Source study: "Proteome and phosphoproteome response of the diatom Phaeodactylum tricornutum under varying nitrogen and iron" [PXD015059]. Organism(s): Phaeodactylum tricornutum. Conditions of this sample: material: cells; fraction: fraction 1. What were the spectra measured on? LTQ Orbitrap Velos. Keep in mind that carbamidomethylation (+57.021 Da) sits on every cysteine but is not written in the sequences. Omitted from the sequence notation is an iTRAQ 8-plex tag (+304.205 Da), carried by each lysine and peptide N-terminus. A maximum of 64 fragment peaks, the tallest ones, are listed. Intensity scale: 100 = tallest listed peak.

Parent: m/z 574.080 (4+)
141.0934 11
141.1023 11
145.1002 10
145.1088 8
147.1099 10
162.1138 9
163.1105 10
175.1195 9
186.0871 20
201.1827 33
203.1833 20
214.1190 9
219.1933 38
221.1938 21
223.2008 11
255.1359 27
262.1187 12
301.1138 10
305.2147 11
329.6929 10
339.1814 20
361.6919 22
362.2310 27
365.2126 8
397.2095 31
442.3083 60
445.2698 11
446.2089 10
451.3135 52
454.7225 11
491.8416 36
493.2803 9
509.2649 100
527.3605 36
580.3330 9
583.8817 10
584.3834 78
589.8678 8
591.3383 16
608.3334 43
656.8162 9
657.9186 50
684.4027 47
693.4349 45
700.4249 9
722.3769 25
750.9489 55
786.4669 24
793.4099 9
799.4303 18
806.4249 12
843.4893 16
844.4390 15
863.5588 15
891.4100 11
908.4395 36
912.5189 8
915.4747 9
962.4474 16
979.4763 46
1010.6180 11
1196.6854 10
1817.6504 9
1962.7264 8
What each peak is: 451.3135: y1 +K; 442.3083: y2++ +K; 491.8416: y3++ +V; 527.3605: y4++ +A; 584.3834: y5++ +N; 657.9186: y6++ +F; 693.4349: y7++ +A; 750.9489: y8++ +D; 786.4669: y9++ +A; 843.4893: y10++ +N; 362.2310: b1 +G; 509.2649: b2 +M[Oxidation]; 608.3334: b3 +V; 722.3769: b4 +N; 793.4099: b5 +A; 908.4395: b6 +D; 979.4763: b7 +A; 445.2698: b2-CH4SO; 844.4390: b6-CH4SO; 891.4100: b6-NH3; 915.4747: b7-CH4SO; 962.4474: b7-NH3; 580.3330: a3; 186.0871: NA internal; 214.1190: VN internal; 262.1187: FN internal; 301.1138: NAD internal; 305.2147: cleaved tag
Interpretation: GM[Oxidation]VNADAFNAVKK - almost certain
Chemical formula: C80[13C]21H169N26[15N]3O28S
Calculated monoisotopic mass: 2292.3028 Da
Precursor neutral mass: 2292.291 Da